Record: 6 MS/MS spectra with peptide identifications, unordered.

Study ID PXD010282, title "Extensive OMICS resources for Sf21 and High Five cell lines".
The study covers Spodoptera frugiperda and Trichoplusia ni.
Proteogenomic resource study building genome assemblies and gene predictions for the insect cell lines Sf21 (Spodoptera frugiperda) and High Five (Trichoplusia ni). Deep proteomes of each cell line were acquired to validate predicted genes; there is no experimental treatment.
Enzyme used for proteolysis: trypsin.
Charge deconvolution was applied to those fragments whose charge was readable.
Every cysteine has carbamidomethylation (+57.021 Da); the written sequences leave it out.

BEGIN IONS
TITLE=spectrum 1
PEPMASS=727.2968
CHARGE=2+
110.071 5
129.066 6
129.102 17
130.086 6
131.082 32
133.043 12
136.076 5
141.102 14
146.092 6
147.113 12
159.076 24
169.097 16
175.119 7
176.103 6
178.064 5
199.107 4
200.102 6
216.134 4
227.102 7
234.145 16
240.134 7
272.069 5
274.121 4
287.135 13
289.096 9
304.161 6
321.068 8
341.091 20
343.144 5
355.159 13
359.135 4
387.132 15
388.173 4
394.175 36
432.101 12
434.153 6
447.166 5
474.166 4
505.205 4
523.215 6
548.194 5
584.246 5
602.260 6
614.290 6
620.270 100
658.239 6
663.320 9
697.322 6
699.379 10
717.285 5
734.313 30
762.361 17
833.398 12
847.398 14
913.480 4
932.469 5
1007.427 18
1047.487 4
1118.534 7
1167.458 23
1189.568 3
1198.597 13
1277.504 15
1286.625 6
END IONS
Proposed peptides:
* SAQCCLNPECSK | 0.99
Modifications: only the fixed ones
Precursor neutral mass: 1452.579 Da
Peak labels: 129.10 -> y1-H2O; 130.09 -> y1-NH3; 131.08 -> a2; 133.04 -> C(cam) immonium; 147.11 -> y1; 159.08 -> b2; 199.11 -> PE-CO internal; 200.10 -> AQ internal; 216.13 -> y2-H2O; 227.10 -> PE internal; 234.15 -> y2; 274.12 -> CL internal; 287.14 -> b3; 289.10 -> QC internal; 321.07 -> CC internal; 387.13 -> PEC internal; 394.18 -> y3; 434.15 -> CCL internal; 447.17 -> b4; 474.17 -> PECS internal; 505.21 -> y4-H2O; 523.22 -> y4; 548.19 -> CCLN internal; 602.26 -> y5-H2O; 620.27 -> y5; 717.29 -> y6-NH3; 734.31 -> y6; 847.40 -> y7; 1007.43 -> y8; 1167.46 -> y9; 1277.50 -> y10-H2O

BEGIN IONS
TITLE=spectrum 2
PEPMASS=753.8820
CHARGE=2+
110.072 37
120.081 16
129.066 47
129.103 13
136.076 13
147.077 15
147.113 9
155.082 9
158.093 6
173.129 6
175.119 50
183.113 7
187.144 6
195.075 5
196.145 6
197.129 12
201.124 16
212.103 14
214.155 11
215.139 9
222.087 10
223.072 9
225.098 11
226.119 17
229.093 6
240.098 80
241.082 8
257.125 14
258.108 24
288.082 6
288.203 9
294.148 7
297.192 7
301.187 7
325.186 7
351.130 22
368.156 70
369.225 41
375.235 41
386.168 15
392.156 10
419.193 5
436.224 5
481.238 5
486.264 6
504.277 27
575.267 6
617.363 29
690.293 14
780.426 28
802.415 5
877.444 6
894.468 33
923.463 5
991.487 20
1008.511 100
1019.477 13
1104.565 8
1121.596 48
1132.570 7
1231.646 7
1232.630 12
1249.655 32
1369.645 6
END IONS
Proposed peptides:
* EQQINNYLESIR | 0.99
Modifications: none
Precursor neutral mass: 1505.749 Da
Peak labels: 136.08 -> Y immonium; 158.09 -> y1-NH3; 173.13 -> SI-CO internal; 175.12 -> y1; 183.11 -> SI-H2O internal; 201.12 -> SI internal; 229.09 -> NN internal; 240.10 -> b2-H2O; 241.08 -> b2-NH3; 257.13 -> QQ internal; 258.11 -> b2; 288.20 -> y2; 368.16 -> b3-H2O; 375.24 -> y3; 386.17 -> b3; 392.16 -> NNY internal; 481.24 -> b4-H2O; 486.26 -> y4-H2O; 504.28 -> y4; 617.36 -> y5; 780.43 -> y6; 877.44 -> y7-NH3; 894.47 -> y7; 991.49 -> y8-NH3; 1008.51 -> y8; 1104.57 -> y9-NH3; 1121.60 -> y9; 1231.65 -> y10-H2O; 1232.63 -> y10-NH3; 1249.66 -> y10

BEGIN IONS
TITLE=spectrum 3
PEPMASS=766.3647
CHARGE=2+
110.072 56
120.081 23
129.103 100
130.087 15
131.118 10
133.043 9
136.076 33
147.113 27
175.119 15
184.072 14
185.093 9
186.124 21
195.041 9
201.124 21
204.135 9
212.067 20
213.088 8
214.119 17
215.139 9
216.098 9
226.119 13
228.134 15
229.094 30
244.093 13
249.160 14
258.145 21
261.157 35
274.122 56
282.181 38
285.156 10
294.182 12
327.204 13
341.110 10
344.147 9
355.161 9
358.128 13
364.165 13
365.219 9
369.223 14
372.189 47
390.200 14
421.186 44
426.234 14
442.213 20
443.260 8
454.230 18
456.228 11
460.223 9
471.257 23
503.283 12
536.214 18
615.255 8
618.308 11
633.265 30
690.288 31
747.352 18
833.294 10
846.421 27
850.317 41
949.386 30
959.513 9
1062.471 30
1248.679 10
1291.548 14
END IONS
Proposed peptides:
* NNENTLVEDIENK | 0.99
Modifications: none
Precursor neutral mass: 1530.715 Da
Peak labels: 129.10 -> y1-H2O; 130.09 -> y1-NH3; 147.11 -> y1; 212.07 -> b2-NH3; 229.09 -> b2; 261.16 -> y2; 341.11 -> b3-NH3; 344.15 -> VED internal; 372.19 -> y3-H2O; 390.20 -> y3; 471.26 -> y8-H2O^2; 503.28 -> y4; 618.31 -> y5; 747.35 -> y6; 846.42 -> y7; 959.51 -> y8

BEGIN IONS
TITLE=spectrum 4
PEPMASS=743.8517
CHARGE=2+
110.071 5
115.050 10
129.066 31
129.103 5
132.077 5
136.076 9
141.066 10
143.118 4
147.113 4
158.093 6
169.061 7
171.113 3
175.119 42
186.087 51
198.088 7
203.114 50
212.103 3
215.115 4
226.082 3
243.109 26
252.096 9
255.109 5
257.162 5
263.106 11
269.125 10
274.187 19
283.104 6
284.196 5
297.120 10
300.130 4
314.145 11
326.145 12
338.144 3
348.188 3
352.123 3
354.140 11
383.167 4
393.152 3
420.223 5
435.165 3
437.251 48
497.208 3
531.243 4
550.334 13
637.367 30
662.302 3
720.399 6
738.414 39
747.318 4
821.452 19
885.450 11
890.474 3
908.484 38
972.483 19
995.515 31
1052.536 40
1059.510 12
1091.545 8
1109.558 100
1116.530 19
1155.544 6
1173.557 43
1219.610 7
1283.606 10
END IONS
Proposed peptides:
* AGGQGGSSM[+15.9949]TSIYVR | 0.99
Modifications: oxidation on M9
Precursor neutral mass: 1485.689 Da
Peak labels: 115.05 -> GG internal; 129.07 -> b2; 136.08 -> Y immonium; 158.09 -> a3; 175.12 -> y1; 186.09 -> b3; 243.11 -> GGQ internal; 257.16 -> y2-NH3; 274.19 -> y2; 297.12 -> b4-NH3; 300.13 -> GGQG internal; 314.15 -> b4; 354.14 -> b5-NH3; 420.22 -> y3-NH3; 437.25 -> y3; 497.21 -> b7-H2O; 550.33 -> y4; 637.37 -> y5; 720.40 -> y6-H2O; 738.41 -> y6; 821.45 -> y7-CH4SO; 885.45 -> y7; 908.48 -> y8-CH4SO; 972.48 -> y8; 995.52 -> y9-CH4SO; 1052.54 -> y10-CH4SO; 1059.51 -> y9; 1109.56 -> y11-CH4SO; 1116.53 -> y10; 1155.54 -> y11-H2O; 1173.56 -> y11; 1283.61 -> y12-H2O

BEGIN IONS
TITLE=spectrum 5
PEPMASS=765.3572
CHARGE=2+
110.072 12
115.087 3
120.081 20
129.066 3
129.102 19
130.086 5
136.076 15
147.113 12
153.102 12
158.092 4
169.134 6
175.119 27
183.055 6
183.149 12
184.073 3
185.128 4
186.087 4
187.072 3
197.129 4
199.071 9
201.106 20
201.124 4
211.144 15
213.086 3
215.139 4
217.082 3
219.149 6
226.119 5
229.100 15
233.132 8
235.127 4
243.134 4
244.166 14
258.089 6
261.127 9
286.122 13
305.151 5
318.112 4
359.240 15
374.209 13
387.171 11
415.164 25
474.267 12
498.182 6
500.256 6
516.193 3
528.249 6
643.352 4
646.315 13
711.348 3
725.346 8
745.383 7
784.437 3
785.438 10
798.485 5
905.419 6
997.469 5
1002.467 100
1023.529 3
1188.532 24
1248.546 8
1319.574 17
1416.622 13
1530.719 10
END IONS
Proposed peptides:
* IPMGEPCVGDDIAR | 0.99
Modifications: only the fixed ones
Precursor neutral mass: 1528.700 Da
Peak labels: 158.09 -> y1-NH3; 175.12 -> y1; 183.15 -> a2; 185.13 -> IA internal; 187.07 -> GE internal; 201.11 -> PM-CO internal; 211.14 -> b2; 229.10 -> PM internal; 258.09 -> PC internal; 286.12 -> PMG internal; 318.11 -> MGE internal; 359.24 -> y3; 415.16 -> PMGE internal; 474.27 -> y4; 500.26 -> a5; 528.25 -> b5; 646.32 -> y6; 745.38 -> y7; 905.42 -> y8; 1002.47 -> y9; 1188.53 -> y11; 1319.57 -> y12; 1416.62 -> y13

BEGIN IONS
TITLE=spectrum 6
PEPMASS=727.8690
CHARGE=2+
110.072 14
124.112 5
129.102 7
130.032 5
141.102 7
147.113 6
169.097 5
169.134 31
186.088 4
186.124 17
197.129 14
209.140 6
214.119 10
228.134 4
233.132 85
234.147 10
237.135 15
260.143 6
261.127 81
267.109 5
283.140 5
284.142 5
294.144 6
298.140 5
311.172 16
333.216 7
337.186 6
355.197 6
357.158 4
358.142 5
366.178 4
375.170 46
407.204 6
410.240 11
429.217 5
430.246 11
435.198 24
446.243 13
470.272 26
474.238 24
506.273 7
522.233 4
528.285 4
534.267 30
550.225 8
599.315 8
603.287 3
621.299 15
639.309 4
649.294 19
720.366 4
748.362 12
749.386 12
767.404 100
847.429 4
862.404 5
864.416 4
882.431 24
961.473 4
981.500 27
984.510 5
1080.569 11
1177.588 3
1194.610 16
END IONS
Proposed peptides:
* M[+15.9949]LNVVDPAEHVSK | 0.99
Modifications: oxidation on M1
Precursor neutral mass: 1453.723 Da
Peak labels: 110.07 -> H immonium; 129.10 -> y1-H2O; 141.10 -> PA-CO internal; 147.11 -> y1; 169.10 -> PA internal; 186.12 -> NV-CO internal; 197.13 -> b2-CH4SO; 209.14 -> HV-CO internal; 214.12 -> NV internal; 228.13 -> LN internal; 233.13 -> a2; 234.15 -> y2; 237.14 -> HV internal; 261.13 -> b2; 267.11 -> EH internal; 298.14 -> PAE internal; 311.17 -> b3-CH4SO; 333.22 -> y3; 357.16 -> b3-H2O; 358.14 -> b3-NH3; 366.18 -> EHV internal; 375.17 -> b3; 410.24 -> b4-CH4SO; 435.20 -> PAEH internal; 446.24 -> a4; 470.27 -> y4; 474.24 -> b4; 534.27 -> PAEHV internal; 599.32 -> y5; 621.30 -> PAEHVS internal; 767.40 -> y7; 864.42 -> y8-H2O; 882.43 -> y8; 981.50 -> y9; 1080.57 -> y10; 1177.59 -> y11-NH3; 1194.61 -> y11